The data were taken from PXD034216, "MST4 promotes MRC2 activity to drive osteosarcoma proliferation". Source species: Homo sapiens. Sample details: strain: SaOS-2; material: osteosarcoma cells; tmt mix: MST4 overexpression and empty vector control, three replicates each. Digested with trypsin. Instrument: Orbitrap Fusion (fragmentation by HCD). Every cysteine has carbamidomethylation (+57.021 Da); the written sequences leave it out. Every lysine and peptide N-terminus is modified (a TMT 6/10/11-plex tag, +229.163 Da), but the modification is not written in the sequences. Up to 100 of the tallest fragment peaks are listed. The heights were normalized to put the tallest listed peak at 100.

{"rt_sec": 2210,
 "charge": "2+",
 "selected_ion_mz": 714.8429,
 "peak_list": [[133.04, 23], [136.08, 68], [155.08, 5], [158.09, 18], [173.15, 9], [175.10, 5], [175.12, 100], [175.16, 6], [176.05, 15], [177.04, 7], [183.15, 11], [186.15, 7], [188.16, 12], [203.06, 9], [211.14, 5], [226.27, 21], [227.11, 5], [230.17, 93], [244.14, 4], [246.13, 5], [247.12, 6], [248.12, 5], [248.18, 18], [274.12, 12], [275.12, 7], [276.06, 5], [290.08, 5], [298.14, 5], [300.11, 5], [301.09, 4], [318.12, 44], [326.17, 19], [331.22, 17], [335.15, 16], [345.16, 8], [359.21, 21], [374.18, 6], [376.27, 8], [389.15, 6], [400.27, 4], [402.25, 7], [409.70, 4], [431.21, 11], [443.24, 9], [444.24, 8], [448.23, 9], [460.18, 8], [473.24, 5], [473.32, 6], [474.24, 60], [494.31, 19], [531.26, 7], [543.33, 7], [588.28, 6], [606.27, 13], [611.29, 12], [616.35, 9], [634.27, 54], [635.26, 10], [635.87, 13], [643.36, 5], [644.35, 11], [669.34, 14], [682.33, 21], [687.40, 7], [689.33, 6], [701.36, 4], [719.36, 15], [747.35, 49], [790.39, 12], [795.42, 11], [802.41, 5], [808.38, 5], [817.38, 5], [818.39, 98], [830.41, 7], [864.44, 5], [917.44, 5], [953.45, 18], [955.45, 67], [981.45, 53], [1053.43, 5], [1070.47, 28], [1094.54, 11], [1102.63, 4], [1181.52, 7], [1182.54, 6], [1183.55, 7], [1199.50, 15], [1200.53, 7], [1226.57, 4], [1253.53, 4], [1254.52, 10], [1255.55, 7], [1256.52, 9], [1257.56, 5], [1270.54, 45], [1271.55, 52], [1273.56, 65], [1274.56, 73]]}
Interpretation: EDCIAYICR
Reliability: almost certain
PTMs: only the fixed ones
Chemical formula: C57[13C]4H98N15[15N]O19S2
Calculated monoisotopic mass: 1427.6740 Da
Precursor error: -1.9 ppm
Share of listed intensity explained: 58%
Bond coverage: 8 of 8
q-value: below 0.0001
Precursor neutral mass: 1427.671 Da
Residues the ladder does not order: none
Peak labels:
- Imm-C(cam), 133.04
- Imm-Y, 136.08
- y1-NH3, 158.09
- y1, 175.12
- cleaved tag, 230.17
- CI-CO internal, 246.13
- CI internal, 274.12
- DC internal, 276.06
- y2-NH3, 318.12
- a1, 331.22
- y2, 335.15
- CIA internal, 345.16
- b1, 359.21
- DCI internal, 389.15
- y3-NH3, 431.21
- y3, 448.23
- DCIA internal, 460.18
- b2, 474.24
- a3, 606.27
- y4, 611.29
- b3, 634.27
- y5, 682.33
- a4, 719.36
- b4, 747.35
- a5, 790.39
- y6, 795.42
- b5, 818.39
- a6, 953.45
- y7, 955.45
- b6, 981.45
- y8, 1070.47
- b7, 1094.54